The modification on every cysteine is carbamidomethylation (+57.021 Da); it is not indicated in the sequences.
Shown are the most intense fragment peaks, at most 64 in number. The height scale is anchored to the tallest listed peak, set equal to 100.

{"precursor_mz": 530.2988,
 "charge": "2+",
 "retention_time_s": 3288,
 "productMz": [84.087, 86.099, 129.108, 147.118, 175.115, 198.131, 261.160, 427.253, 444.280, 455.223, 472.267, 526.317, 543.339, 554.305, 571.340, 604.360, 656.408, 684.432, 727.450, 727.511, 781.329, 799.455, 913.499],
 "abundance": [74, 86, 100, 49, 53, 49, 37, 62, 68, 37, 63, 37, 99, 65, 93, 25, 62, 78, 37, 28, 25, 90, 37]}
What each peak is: 261.160 y2 +NK; 472.267 b4; 571.340 b5 +V; 684.432 b6 +L; 799.455 b7 +D; 913.499 b8 +N; 554.305 b5-NH3; 444.280 a4; 86.099 immonium L/I
Likeliest peptide: RMAIVLDNK [99%]
Modified residues: none
Formula: C45H82N14O13S
Bond coverage: 5 of 8
Measured neutral mass: 1058.583 Da

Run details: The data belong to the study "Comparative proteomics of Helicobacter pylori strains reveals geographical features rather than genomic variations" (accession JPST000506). Sample conditions: organism: Helicobacter pylori. Proteins were digested with trypsin.